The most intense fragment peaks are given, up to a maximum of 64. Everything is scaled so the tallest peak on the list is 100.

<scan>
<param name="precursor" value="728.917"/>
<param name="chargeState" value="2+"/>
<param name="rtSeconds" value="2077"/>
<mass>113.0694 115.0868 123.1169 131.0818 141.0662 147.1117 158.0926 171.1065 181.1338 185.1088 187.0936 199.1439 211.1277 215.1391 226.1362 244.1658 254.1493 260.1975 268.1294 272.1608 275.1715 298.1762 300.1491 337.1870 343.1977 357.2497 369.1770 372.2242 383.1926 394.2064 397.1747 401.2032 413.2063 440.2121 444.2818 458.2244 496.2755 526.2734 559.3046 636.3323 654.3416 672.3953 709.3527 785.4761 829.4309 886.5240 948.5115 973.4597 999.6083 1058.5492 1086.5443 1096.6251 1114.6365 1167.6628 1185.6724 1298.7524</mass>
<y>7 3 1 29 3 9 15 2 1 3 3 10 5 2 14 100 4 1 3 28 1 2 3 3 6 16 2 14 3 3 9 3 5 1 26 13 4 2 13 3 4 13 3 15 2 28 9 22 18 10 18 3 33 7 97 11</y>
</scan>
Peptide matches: {"[+57.0215]-TLADLTLLDSPIK": 0.65}
Ions assigned:
y1: 147.1117
y2: 260.1975
y3: 357.2497
y4: 444.2818
y5: 559.3046
y6: 672.3953
y7: 785.4761
y8: 886.5240
y9: 999.6083
y10: 1114.6365
y11: 1185.6724
y12: 1298.7524
b2: 272.1608
b3: 343.1977
b4: 458.2244
y10-H2O: 1096.6251
y11-H2O: 1167.6628
b2-H2O: 254.1493
b4-H2O: 440.2121
b6-H2O: 654.3416
a1: 131.0818
a2: 244.1658
int LT: 215.1391
int SPI: 298.1762
int ADLT: 401.2032
int LDSP: 413.2063

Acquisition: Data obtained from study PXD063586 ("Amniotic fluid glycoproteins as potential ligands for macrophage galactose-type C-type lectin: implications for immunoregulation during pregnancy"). Species: Homo sapiens. Sample conditions: material: amniotic fluid. Peptides were generated by digestion with trypsin. These spectra were measured on Orbitrap Exploris 480.